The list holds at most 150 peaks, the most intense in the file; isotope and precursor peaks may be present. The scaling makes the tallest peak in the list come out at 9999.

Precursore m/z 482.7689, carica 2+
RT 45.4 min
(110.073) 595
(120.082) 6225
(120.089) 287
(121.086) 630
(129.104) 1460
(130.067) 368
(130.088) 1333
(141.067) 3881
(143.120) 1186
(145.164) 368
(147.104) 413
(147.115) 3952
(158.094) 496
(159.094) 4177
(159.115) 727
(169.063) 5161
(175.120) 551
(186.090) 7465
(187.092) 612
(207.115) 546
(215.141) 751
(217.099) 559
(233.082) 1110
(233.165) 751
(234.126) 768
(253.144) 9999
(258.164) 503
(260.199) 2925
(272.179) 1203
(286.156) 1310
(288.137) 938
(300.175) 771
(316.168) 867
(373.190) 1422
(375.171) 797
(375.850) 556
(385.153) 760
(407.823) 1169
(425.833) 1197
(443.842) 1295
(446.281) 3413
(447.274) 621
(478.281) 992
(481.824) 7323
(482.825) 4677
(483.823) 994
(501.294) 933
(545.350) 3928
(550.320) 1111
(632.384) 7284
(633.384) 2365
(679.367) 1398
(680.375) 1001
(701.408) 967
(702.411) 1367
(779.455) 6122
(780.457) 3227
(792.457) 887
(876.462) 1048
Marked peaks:
120.082	immonium F
121.086	immonium F 13C
129.104	y1-H2O+
130.088	y1-NH3+
147.115	y1+
158.094	a2+
159.094	immonium W
169.063	b2-NH3+
186.090	b2+
187.092	b2+ 13C
258.164	int. VW-CO
260.199	y2+
272.179	int. WI-CO
286.156	int. VW
300.175	int. WI
373.190	int. SVW
446.281	y3+
545.350	y4+
632.384	y5+
633.384	y5+ 13C
779.455	y6+
780.457	y6+ 13C
Shortlist:
- ANFSVWIK, 0.99
Mods: none | Elemental formula: C47H69N11O11 | Calculated monoisotopic mass: 963.5178 Da | Precursor error: +5.6 ppm | Explained intensity: 55% | Cleavages seen: 6 of 7 | Organism: Homo sapiens | Stretches of unproven order: A1-N2

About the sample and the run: Source organism: Homo sapiens. The experiment used HCD for fragmentation.